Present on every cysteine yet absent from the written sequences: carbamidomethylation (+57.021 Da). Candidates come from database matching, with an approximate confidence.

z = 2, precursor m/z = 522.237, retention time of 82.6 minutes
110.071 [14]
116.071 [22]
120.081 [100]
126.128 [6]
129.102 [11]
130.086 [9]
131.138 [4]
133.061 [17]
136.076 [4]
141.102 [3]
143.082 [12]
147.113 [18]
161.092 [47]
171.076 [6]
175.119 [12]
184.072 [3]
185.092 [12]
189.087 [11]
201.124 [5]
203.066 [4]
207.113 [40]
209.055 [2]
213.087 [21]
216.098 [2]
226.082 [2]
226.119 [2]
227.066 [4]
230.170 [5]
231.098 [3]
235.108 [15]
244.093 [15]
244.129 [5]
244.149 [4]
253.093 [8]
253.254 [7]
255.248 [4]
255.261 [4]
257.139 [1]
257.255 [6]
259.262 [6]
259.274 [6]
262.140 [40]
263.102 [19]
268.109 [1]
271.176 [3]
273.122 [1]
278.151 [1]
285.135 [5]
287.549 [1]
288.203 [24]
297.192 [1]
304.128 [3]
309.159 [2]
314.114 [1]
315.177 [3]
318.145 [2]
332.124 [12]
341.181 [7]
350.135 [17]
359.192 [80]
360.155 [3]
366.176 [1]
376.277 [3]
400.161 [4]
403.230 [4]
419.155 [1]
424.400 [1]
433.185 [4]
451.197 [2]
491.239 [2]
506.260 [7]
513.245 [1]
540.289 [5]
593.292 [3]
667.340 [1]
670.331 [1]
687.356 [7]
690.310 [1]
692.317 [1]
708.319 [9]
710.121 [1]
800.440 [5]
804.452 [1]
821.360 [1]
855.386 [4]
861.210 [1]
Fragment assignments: y1 (147.113), y2 (262.140), y3 (359.192), y4 (506.260), y5 (593.292), y6 (708.319), y7 (855.386), b2 (189.087), y1-H2O (129.102), y1-NH3 (130.086), y2-H2O (244.129), y3-H2O (341.181), y6-H2O (690.310), b2-H2O (171.076), b3-H2O (318.145), a2 (161.092), internal PD-CO (185.092), internal DS (203.066), internal SF-CO (207.113), internal PD (213.087), internal SF (235.108), internal FD (263.102), internal SFD-H2O (332.124), internal SFD (350.135), internal FPD (360.155), immonium F (120.081)
Suggested sequence: TSFDSFPDK, 99%
PTMs: none
Matched intensity: 64%
Bonds covered: 7 of 8
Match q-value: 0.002
Source protein: Alpha-1,4 glucan phosphorylase (MGAL_10B047227, A0A8B6CW94)
Position in protein: 326-334

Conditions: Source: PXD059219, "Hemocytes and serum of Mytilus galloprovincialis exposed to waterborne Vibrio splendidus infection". The sample derives from Mytilus galloprovincialis. Recorded for this sample: run type: fraction series; material: hemocytes; tmt mix: 5 control and 5 Vibrio splendidus infected pools; fraction: high pH fraction 1. Protein digestion was performed with trypsin. The data come from LTQ Orbitrap Elite.